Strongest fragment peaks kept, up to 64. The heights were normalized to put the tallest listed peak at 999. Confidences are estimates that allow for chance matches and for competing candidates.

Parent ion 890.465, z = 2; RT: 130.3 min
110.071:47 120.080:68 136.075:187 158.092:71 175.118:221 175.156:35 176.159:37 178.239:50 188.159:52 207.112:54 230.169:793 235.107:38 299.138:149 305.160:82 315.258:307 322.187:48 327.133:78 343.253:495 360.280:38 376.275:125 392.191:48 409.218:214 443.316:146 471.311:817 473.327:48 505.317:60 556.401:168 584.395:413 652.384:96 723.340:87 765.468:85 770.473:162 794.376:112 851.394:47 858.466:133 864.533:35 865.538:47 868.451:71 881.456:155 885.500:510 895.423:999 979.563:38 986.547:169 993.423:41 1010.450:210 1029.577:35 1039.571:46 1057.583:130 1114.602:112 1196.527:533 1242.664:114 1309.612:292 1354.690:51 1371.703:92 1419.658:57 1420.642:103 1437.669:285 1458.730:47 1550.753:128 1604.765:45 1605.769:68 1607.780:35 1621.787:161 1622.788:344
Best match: [+229.1629]-LQIWDTAGQESFR (prob. 0.99)
Cleavages seen: 12 of 12
Precursor neutral mass: 1778.915 Da
Order not fixed by the main ion series: none
Fragment assignments: immonium F at 120.08, y1-NH3 at 158.09, y1 at 175.12, int SF-CO at 207.11, cleaved tag at 230.17, int SF at 235.11, y2-NH3 at 305.16, a1 at 315.26, y2 at 322.19, b1 at 343.25, y3-NH3 at 392.19, y3 at 409.22, a2 at 443.32, b2 at 471.31, a3 at 556.40, b3 at 584.40, y6 at 723.34, b4 at 770.47, y7 at 794.38, precursor-H2O++ at 881.46, b5 at 885.50, y8 at 895.42, b6 at 986.55, y9-NH3 at 993.42, y9 at 1010.45, b7-H2O at 1039.57, b7 at 1057.58, b8 at 1114.60, y10 at 1196.53, b9 at 1242.66, y11 at 1309.61, b10-NH3 at 1354.69, b10 at 1371.70, y12-H2O at 1419.66, y12-NH3 at 1420.64, y12 at 1437.67, b11 at 1458.73

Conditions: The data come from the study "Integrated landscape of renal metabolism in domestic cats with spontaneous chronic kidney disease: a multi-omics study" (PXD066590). Species of origin: Felis catus. Sample conditions: material: kidney cortex. The peptides result from digestion with trypsin. Instrument of acquisition: Orbitrap Fusion Lumos.